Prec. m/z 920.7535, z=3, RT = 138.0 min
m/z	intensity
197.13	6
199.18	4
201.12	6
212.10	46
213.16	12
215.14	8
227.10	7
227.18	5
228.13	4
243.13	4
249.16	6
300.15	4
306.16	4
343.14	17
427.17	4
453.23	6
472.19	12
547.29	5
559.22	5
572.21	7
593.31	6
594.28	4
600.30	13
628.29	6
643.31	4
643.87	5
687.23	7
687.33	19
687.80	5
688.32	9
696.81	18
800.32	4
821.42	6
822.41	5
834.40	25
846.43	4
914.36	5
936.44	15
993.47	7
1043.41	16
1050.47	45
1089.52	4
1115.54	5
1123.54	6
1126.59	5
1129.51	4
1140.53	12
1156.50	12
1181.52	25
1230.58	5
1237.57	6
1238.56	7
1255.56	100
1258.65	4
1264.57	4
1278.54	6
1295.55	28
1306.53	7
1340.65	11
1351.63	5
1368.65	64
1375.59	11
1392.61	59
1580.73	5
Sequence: VIENLDHDGFDIPNMESFSFFMR, almost certain
Molecular formula: C124H178N30O38S2; Calculated monoisotopic mass: 2759.2360 Da; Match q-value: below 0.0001
Annotated peaks:
197.13	6	?
199.18	4	?
201.12	6	?
212.10	46	PN internal
213.16	12	b2
215.14	8	IE-CO internal
227.10	7	?
227.18	5	?
228.13	4	NL internal
243.13	4	IE internal
249.16	6	?
300.15	4	?
306.16	4	y2
343.14	17	PNM internal
427.17	4	?
453.23	6	y3
472.19	12	PNME internal
547.29	5	?
559.22	5	PNMES internal
572.21	7	?
593.31	6	?
594.28	4	?
600.30	13	y4
628.29	6	b11(2+)
643.31	4	?
643.87	5	?
687.23	7	?
687.33	19	y5
687.80	5	y11-H2O(2+)
688.32	9	?
696.81	18	y11(2+)
800.32	4	?
821.42	6	b7
822.41	5	?
834.40	25	y6
846.43	4	?
914.36	5	?
936.44	15	b8
993.47	7	b9
1043.41	16	?
1050.47	45	y8
1089.52	4	?
1115.54	5	?
1123.54	6	?
1126.59	5	?
1129.51	4	?
1140.53	12	b10
1156.50	12	?
1181.52	25	y9
1230.58	5	?
1237.57	6	?
1238.56	7	?
1255.56	100	b11
1258.65	4	?
1264.57	4	?
1278.54	6	y10-NH3
1295.55	28	y10
1306.53	7	?
1340.65	11	a12
1351.63	5	b12-NH3
1368.65	64	b12
1375.59	11	y11-NH3
1392.61	59	y11
1580.73	5	?

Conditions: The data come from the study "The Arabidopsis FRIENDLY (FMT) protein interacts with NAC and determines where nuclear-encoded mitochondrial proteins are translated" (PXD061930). The sample analysed here came from Arabidopsis thaliana. Sample conditions: material: seedlings; time: 8 days growth, 6 h biotin labelling; medium: liquid medium; extract: streptavidin-purified biotinylated proteins, on-bead trypsin digest. For digestion, trypsin was used. The peptides were measured on Q Exactive Plus.